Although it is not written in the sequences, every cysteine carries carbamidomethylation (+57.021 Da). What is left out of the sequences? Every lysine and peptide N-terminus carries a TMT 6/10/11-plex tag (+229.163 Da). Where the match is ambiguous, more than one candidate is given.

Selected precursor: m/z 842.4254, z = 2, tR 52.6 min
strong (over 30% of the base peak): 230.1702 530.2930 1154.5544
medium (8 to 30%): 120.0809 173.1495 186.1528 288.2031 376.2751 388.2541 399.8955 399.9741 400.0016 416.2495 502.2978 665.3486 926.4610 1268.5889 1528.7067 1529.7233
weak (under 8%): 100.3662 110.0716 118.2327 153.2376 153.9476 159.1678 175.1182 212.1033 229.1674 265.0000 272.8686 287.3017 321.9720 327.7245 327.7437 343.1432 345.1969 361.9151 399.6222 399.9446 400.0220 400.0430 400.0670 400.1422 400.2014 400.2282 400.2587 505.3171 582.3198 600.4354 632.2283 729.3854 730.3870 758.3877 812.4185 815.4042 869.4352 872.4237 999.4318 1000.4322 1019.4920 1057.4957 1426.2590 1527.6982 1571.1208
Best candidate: WNPMGGFCEK
Estimated confidence: confident
PTMs: only the fixed ones; Elemental formula: C70[13C]8H116N16[15N]2O19S2; Bonds covered: 9 of 9; Protein: Tectonin beta-propeller repeat-containing protein 1 (Tecpr1, Q3ZBA0); Protein positions: 77-86
Peak assignments:
ion	m/z
Imm-F	120.08
internal NP	212.10
tag ion	230.17
internal NPM	343.14
y1	376.28
a1	388.25
b1	416.25
a2	502.30
y2	505.32
b2	530.29
y3	665.35
a4	730.39
b4	758.39
y4	812.42
b5	815.40
y5	869.44
b6	872.42
y6	926.46
b7	1019.49
y7	1057.50
y8	1154.55
y9	1268.59

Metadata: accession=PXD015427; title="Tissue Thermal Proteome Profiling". Organism(s): Rattus norvegicus. The proteins underwent trypsin digestion. Mass spectrometer: Q Exactive. Fragmentation method: HCD.